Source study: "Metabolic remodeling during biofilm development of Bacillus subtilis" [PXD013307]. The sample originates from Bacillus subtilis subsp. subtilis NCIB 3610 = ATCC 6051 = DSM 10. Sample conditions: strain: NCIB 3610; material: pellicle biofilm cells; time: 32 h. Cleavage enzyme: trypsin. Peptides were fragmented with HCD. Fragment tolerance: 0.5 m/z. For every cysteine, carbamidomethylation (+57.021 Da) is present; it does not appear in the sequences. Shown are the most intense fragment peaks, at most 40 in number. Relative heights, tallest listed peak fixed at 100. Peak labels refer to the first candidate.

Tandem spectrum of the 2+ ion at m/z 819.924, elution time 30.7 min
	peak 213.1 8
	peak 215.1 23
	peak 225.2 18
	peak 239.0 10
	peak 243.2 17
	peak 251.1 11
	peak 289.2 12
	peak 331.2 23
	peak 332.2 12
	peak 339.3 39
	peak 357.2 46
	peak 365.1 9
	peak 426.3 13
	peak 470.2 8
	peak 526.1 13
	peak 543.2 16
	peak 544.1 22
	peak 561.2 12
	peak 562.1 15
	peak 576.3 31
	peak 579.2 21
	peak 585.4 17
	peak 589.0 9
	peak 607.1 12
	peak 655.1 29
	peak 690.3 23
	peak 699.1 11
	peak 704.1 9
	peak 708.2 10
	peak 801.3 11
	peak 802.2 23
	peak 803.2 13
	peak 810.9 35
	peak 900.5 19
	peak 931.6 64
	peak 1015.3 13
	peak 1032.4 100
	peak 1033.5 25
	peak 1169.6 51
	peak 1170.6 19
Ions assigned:
289.2: y2 +NR
426.3: y3 +H
655.1: y5 +TQ
931.6: y7 +LY
1032.4: y8 +T
1169.6: y9 +H
585.4: y9^2+
699.1: y11^2+ +NL
243.2: b2 +EL
357.2: b3 +N
470.2: b4 +L
607.1: b5 +H
708.2: b6 +T
801.3: y6-17
576.3: y9-18^2+
225.2: b2-18
339.3: b3-18
690.3: b6-18
215.1: a2
579.2: a5
810.9: precursor-18^2+
1033.5: y8 M+1
1170.6: y9 M+1
Candidates:
* ELNLHTLYTQHNR (confidence 99%)
Chemical formula: C71H111N23O22
Theoretical neutral mass: 1637.8274 Da
Bonds covered: 8 of 12
From protein: Pantothenate kinase (coaA, P54556)
Residues: 5-17
Species: Bacillus subtilis
Measured neutral mass: 1637.833 Da
Order not fixed by the main ion series: E1-L2, L7-Y8, T9-Q10, N12-R13